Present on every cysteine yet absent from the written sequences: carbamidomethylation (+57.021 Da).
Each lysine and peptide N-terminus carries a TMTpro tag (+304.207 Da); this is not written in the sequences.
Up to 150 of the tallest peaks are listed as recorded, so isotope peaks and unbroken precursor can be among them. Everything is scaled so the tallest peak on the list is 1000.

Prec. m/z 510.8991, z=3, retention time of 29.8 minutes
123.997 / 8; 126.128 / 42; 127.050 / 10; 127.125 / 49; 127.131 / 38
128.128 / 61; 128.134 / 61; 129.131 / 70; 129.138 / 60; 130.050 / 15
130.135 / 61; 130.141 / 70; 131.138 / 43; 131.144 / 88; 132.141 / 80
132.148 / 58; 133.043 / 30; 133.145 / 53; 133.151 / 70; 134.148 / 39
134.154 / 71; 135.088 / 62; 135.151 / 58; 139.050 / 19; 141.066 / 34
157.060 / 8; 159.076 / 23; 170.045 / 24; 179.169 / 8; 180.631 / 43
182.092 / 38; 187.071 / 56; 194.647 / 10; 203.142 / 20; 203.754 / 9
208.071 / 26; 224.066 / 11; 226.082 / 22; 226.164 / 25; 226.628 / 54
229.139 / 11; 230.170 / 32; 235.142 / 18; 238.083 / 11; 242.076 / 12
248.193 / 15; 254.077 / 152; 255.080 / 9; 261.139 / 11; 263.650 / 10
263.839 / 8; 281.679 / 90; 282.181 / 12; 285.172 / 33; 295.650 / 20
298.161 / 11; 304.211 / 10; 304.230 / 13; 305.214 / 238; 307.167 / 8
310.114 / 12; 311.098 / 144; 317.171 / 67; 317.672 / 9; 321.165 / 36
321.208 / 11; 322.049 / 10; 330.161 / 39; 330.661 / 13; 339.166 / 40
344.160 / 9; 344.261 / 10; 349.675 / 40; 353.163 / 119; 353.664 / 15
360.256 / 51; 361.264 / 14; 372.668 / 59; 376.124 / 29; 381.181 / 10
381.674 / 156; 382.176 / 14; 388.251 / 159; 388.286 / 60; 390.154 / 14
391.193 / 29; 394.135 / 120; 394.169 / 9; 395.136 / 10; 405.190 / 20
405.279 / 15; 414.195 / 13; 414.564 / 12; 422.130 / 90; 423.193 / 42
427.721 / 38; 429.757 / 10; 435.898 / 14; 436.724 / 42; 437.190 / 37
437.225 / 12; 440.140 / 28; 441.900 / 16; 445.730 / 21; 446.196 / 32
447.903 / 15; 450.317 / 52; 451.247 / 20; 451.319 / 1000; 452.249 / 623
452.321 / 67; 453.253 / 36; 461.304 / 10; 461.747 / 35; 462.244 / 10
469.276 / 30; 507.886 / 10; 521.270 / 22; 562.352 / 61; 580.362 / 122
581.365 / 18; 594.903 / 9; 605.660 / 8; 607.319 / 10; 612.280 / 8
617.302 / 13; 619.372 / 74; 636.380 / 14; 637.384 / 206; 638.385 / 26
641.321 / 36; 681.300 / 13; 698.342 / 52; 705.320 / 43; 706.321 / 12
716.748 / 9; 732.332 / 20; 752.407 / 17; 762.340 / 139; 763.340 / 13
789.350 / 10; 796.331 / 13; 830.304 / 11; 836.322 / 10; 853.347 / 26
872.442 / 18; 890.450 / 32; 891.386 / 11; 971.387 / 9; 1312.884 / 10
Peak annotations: 451.32 y1 +K; 226.16 y1²⁺; 580.36 y2 +E; 637.38 y3 +G; 752.41 y4 +D; 452.25 b1 +M[Oxidation]; 612.28 b2 +C; 562.35 y2-H2O; 281.68 y2-H2O²⁺; 619.37 y3-H2O; 681.30 b3-H3PO4; 796.33 b4-H3PO4; 830.30 b4-CH4SO; 853.35 b5-H3PO4; 159.08 internal-GE-CO; 187.07 internal-GE; 133.04 imm(C(cam)); 305.21 cleaved tag; 126.13 reporter ion; 127.13 reporter ion; 127.13 reporter ion; 128.13 reporter ion; 128.13 reporter ion; 129.13 reporter ion; 129.14 reporter ion; 130.14 reporter ion; 130.14 reporter ion; 131.14 reporter ion; 131.14 reporter ion; 132.14 reporter ion; 132.15 reporter ion; 133.15 reporter ion; 133.15 reporter ion; 134.15 reporter ion; 134.15 reporter ion; 135.15 reporter ion; 282.18 y2-H2O²⁺+i; 452.32 y1+i; 453.25 b1+i; 581.37 y2+i; 638.39 y3+i
Top hit: M[Oxidation]CS[Phospho]DGEK
Estimated confidence: very high
Also possible: none close
Formula: C46[13C]14H102N11[15N]4O24PS2; Monoisotopic mass: 1529.6752 Da; Matched intensity: 54%; Cleavages seen: 6 of 6; Protein match: DNA repair protein complementing XP-C cells (XPC, Q01831); Stretches of unproven order: none

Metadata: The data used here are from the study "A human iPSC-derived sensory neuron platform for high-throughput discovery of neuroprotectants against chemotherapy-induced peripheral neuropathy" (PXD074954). The sample originates from Homo sapiens. Sample details: run type: fraction series; extract: Fe-NTA phosphopeptide enrichment; fraction: 16. The digest was prepared with trypsin. Fragment spectra were generated by HCD and measured on Orbitrap Ascend.